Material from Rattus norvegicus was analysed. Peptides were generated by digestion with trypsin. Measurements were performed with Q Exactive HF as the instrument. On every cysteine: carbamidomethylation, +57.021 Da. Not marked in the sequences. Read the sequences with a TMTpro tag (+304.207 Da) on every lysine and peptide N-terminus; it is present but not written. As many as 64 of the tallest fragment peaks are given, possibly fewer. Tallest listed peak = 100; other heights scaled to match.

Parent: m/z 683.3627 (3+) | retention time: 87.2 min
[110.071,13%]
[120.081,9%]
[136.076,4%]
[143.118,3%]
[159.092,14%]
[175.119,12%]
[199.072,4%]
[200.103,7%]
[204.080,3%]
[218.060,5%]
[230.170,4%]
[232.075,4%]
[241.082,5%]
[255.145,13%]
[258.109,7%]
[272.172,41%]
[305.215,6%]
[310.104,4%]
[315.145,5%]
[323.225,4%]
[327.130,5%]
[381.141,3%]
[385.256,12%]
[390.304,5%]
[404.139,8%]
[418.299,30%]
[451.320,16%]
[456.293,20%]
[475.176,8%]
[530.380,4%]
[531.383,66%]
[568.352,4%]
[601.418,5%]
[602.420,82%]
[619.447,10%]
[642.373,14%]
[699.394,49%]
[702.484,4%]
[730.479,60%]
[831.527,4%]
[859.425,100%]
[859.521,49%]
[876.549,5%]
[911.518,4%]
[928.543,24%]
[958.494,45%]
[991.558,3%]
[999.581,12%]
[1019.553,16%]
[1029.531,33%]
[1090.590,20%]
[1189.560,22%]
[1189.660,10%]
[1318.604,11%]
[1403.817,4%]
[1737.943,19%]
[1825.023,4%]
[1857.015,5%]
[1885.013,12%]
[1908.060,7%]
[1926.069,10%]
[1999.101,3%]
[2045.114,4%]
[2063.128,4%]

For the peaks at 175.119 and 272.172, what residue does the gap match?
The two peaks differ by 97.053; this matches proline (P), residue mass 97.053.

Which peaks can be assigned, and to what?
175.119 y1, 272.172 y2, 385.256 y3, 456.293 y4, 642.373 y5, 699.394 y6, 859.425 y7, 958.494 y8, 1029.531 y9, 1189.560 y10, 1318.604 y11, 418.299 b1, 531.383 b2, 602.420 b3, 730.479 b4, 859.521 b5, 1019.553 b6, 1090.590 b7, 1189.660 b8, 255.145 y2-NH3, 390.304 a1, 702.484 a4, 831.527 a5, 991.558 a6, 200.103 internal-AQ, 204.080 internal-CA-CO, 218.060 internal-CG, 232.075 internal-CA, 258.109 internal-QE, 315.145 internal-GWA, 404.139 internal-CGW, 475.176 internal-CGWA, 159.092 immonium W, 305.215 cleaved tag

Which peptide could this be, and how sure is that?
LLAQECAVCGWALPR, 99%

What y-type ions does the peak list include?
y1, y2, y3, y4, y5, y6, y7, y8, y9, y10 and y11.

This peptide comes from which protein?
RBR-type E3 ubiquitin transferase (Rnf31, E9PU29), residues 684 to 698.